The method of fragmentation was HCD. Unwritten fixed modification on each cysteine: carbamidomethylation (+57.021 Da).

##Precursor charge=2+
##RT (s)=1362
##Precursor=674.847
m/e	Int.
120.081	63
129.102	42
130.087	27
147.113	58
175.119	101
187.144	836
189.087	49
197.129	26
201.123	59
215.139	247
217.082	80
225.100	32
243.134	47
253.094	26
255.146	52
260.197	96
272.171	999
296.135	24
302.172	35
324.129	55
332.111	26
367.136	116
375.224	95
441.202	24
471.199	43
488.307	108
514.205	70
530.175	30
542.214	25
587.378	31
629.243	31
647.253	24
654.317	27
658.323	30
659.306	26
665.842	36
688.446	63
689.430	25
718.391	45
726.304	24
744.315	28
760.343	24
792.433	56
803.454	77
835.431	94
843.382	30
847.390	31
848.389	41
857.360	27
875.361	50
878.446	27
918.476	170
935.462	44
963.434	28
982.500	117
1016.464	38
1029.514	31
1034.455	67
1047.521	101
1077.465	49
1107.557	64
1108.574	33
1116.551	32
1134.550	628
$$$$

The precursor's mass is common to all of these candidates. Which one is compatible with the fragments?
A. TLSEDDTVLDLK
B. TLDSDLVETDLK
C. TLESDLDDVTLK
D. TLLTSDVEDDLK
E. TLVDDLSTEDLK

A fits best.

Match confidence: secure
Peaks accounted for: a2 = 187.144; y10 = 1134.550; b2 = 215.139; y8 = 918.476; y4 = 488.307; y9 = 1047.521; y2 = 260.197; y3 = 375.224; internal SE = 217.082; y7 = 803.454; internal LS = 201.123; y1 = 147.113; internal SE-CO = 189.087; y1-H2O = 129.102; p-H2O(2+) = 665.842; b3 = 302.172; y10-H2O = 1116.551; y5 = 587.378; y9-H2O = 1029.514; b8-H2O = 843.382; y1-NH3 = 130.087; internal SED = 332.111; b2-H2O = 197.129